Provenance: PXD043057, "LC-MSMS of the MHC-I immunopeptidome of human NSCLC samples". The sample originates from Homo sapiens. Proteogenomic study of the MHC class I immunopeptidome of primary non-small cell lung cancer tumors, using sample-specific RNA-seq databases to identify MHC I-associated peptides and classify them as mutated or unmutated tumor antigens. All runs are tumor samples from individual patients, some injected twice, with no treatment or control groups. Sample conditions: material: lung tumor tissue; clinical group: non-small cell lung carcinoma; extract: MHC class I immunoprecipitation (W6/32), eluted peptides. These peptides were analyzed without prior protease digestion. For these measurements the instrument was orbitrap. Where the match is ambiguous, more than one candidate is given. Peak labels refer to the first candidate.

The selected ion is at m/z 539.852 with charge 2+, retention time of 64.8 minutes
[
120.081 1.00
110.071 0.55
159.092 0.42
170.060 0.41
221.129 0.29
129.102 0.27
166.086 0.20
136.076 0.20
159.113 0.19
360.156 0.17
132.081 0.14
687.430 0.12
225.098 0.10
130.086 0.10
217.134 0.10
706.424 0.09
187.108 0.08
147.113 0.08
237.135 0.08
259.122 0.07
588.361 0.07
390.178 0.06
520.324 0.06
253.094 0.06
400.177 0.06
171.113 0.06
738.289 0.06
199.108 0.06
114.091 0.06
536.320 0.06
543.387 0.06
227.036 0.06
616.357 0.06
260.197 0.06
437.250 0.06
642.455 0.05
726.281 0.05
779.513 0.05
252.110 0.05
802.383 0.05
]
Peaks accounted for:
ion	m/z
y1	147.113
y2	260.197
y5	543.387
y6	642.455
y7	779.513
b2	187.108
b4	437.250
b5	536.320
b7	706.424
y1-H2O	129.102
y1-NH3	130.086
a2	159.113
imm(H)	110.071
Putative peptide: SVLHVLGILK 99%
Mods: none | Elemental formula: C51H91N13O12 | Share of listed intensity explained: 29% | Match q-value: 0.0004 | Protein's organism: Homo sapiens | Precursor neutral mass: 1077.689 Da | Residues the ladder does not order: S1-V2, L6-G7